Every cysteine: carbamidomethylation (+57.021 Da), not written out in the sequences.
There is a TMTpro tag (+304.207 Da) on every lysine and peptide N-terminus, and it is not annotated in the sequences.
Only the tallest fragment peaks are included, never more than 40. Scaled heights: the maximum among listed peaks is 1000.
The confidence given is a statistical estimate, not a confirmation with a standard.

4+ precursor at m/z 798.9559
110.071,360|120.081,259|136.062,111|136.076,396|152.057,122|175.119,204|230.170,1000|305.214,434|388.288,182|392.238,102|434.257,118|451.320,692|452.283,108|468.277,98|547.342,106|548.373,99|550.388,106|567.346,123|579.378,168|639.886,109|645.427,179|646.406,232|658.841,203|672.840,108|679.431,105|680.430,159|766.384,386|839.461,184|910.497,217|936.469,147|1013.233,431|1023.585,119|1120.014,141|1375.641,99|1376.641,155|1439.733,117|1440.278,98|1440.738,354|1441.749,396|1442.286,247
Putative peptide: NKQGLETDNKELACEVK (90%)
Mods: only the fixed ones
Monoisotopic mass: 3191.7966 Da
Mass error: -0.7 ppm
Matched intensity: 22%
Cleavages seen: 7 of 16
Protein match: Myosin-10 (MYH10, P35580)
Protein positions: 1225-1241
Protein's organism: Homo sapiens
What each peak is: 305.214 intact tag, 451.320 y1, 550.388 y2, 639.886 b6^2+, 679.431 y3, 839.461 y4, 910.497 y5, 1023.585 y6

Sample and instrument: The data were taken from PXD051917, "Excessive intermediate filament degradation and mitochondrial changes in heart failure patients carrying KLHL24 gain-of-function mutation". Biological source: Homo sapiens. Peptides were produced with trypsin as the protease. MS2 spectra: HCD, acquired on Orbitrap Exploris 480.